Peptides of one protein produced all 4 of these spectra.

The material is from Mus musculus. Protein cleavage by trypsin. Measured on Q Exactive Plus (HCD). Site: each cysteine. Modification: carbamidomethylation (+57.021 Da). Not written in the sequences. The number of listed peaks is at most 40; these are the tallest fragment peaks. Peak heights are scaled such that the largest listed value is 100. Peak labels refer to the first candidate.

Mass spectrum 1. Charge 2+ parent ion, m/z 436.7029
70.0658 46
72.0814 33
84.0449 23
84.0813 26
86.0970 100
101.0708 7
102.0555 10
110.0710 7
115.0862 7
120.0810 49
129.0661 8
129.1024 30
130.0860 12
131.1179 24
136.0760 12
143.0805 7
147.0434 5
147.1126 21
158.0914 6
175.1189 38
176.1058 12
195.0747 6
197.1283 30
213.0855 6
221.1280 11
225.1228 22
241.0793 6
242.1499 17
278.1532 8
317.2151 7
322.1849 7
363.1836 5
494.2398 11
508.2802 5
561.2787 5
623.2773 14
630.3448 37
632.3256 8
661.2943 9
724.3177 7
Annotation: 147.1126 -> y1+, 317.2151 -> y3+, 561.2787 -> y5+, 632.3256 -> y6+, 241.0793 -> b2+, 129.1024 -> y1-H2O+, 130.0860 -> y1-NH3+, 84.0449 -> a1+, 213.0855 -> a2+, 84.0813 -> K-NH3 immonium, 86.0970 -> L/I immonium, 101.0708 -> Q immonium, 102.0555 -> E immonium
Best match: [-17.0265]-QEADEGLK, probability 98%

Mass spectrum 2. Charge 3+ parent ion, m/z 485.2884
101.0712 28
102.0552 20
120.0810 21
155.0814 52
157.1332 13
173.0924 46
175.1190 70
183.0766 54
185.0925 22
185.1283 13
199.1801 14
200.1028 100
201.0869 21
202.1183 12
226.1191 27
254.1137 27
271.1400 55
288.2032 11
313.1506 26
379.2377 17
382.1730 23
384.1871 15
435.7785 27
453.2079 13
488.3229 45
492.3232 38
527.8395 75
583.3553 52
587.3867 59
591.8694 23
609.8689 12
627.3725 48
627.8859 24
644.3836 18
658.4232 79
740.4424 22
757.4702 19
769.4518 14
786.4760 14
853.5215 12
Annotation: 175.1190 -> y1+, 644.3836 -> y5+, 757.4702 -> y6+, 379.2377 -> y6++, 435.7785 -> y7++, 492.3232 -> y8++, 527.8395 -> y9++, 591.8694 -> y10++, 201.0869 -> b2+, 740.4424 -> y6-NH3+, 853.5215 -> y7-NH3+, 583.3553 -> y10-NH3++, 183.0766 -> b2-H2O+, 254.1137 -> b3-H2O+, 382.1730 -> b4-H2O+, 453.2079 -> b5-H2O+, 102.0552 -> a1+, 173.0924 -> a2+, 157.1332 -> int(AL-CO), 185.1283 -> int(AL), 200.1028 -> int(AQ), 271.1400 -> int(AAQ), 101.0712 -> Q immonium
Best match: EAAQALLLAELRR, probability 99%

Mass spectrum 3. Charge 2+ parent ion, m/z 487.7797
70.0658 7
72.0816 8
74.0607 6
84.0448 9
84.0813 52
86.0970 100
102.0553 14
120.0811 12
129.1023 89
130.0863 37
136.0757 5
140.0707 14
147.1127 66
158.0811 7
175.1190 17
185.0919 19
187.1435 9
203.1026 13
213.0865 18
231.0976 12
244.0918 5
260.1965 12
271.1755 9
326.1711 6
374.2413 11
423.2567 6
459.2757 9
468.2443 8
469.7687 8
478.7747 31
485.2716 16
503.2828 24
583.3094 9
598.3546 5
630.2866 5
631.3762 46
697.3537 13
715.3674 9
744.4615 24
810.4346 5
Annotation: 147.1127 -> y1+, 260.1965 -> y2+, 374.2413 -> y3+, 503.2828 -> y4+, 631.3762 -> y5+, 744.4615 -> y6+, 423.2567 -> y7++, 231.0976 -> b2+, 715.3674 -> b6+, 129.1023 -> y1-H2O+, 130.0863 -> y1-NH3+, 485.2716 -> y4-H2O+, 213.0865 -> b2-H2O+, 326.1711 -> b3-H2O+, 583.3094 -> b5-H2O+, 697.3537 -> b6-H2O+, 810.4346 -> b7-H2O+, 102.0553 -> a1+, 203.1026 -> a2+, 478.7747 -> precursor-H2O++, 244.0918 -> int(EN), 74.0607 -> T immonium, 84.0448 -> E-H2O immonium, 84.0813 -> K-NH3 immonium, 86.0970 -> L/I immonium
Best match: ETIKENIK, probability 99%

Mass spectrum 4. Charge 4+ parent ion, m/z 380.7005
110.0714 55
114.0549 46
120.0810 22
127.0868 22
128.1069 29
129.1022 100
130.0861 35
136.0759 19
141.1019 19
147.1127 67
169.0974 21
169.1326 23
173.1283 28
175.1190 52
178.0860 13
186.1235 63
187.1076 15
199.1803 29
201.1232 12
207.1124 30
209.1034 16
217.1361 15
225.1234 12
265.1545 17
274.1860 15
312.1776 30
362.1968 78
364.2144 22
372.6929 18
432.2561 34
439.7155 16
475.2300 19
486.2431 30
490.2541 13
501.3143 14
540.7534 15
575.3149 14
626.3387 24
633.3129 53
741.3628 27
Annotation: 175.1190 -> y1+, 312.1776 -> y2+, 626.3387 -> y5+, 741.3628 -> y6+, 439.7155 -> y7++, 475.2300 -> y8++, 540.7534 -> y9++, 186.1235 -> a2+, 110.0714 -> H immonium
Best match: NVILMAHDGKEHR, probability 99%

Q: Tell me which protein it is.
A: WD repeat-containing protein 7 (Wdr7, Q920I9).

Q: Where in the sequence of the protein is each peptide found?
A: QEADEGLK (365-372), ETIKENIK (748-755), EAAQALLLAELRR (1024-1036), NVILMAHDGKEHR (1474-1486).

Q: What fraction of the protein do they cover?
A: They account for 42 of the protein's 1489 residues (3%).